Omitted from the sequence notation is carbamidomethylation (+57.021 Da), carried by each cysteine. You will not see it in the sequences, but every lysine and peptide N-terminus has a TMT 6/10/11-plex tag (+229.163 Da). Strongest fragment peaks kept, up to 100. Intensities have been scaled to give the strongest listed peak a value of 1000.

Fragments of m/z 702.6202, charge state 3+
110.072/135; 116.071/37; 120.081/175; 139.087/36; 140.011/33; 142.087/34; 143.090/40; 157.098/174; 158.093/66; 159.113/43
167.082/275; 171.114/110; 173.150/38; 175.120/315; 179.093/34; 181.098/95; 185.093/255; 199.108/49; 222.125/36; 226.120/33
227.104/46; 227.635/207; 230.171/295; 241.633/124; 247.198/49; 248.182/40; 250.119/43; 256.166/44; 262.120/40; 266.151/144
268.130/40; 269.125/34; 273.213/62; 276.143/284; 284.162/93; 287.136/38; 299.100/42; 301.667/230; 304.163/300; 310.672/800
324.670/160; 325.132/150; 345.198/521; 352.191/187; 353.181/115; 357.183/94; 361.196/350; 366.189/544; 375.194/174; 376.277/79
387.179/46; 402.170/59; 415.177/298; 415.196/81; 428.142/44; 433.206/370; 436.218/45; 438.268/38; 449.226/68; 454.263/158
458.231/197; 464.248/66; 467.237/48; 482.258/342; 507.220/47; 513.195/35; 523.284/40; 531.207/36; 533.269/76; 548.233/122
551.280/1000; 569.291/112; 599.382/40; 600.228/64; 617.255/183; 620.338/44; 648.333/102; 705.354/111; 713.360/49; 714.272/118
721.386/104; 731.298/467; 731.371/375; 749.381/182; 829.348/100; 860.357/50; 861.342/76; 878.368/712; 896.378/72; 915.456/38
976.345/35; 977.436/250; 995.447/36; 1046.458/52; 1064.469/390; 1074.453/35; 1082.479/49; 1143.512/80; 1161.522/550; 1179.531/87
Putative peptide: DHS[Phospho]PTPSVFNS[Phospho]DEER
Confidence: high
Not ruled out: none
Modified residues: phosphorylation on S3 and phosphorylation on S11 | Molecular formula: C79[13C]4H127N22[15N]O37P2 | Calculated monoisotopic mass: 2104.8343 Da | Intensity explained: 63% | Bond coverage: 8 of 14 | Organism: Mus musculus | Order taken from the database: P4-V8, F9-S11
Annotated peaks: y1 +R (175.12) | y2 +E (304.16) | y3 +E (433.21) | y4 +D (548.23) | y7 +FNS[Phospho] (976.35) | b1 +D (345.20) | b2 +H (482.26) | b2^2 (241.63) | b3^2 +S[Phospho] (325.13) | y1-NH3 (158.09) | y2-NH3 (287.14) | y3-H2O (415.20) | y4-NH3 (531.21) | y5-H3PO4 (617.26) | y6-H3PO4 (731.30) | y7-H3PO4 (878.37) | y8-H3PO4 (977.44) | y9-H3PO4 (1064.47) | y10-H3PO4 (1161.52) | b2-H2O (464.25) | b3-H3PO4 (551.28) | b3-H3PO4^2 (276.14) | b4-H3PO4 (648.33) | b4-H3PO4^2 (324.67) | b5-H3PO4 (749.38) | b5-H2O (829.35) | b5-H3PO4^2 (375.19) | b5-H2O^2 (415.18) | b7-H3PO4^2 (467.24) | b7-H2O^2 (507.22) | a2 (454.26) | int. PS-CO (157.10) | int. PS-H2O (167.08) | int. PT-CO (171.11) | int. PT-H2O (181.10) | int. PS (185.09) | int. PT (199.11) | int. FN (262.12) | int. PSV-H2O (266.15) | int. PSV (284.16) | H immonium (110.07) | F immonium (120.08) | whole tag (230.17)

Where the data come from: This sample is of Mus musculus origin. The sample: strain: C57BL/6J; material: pancreatic islets.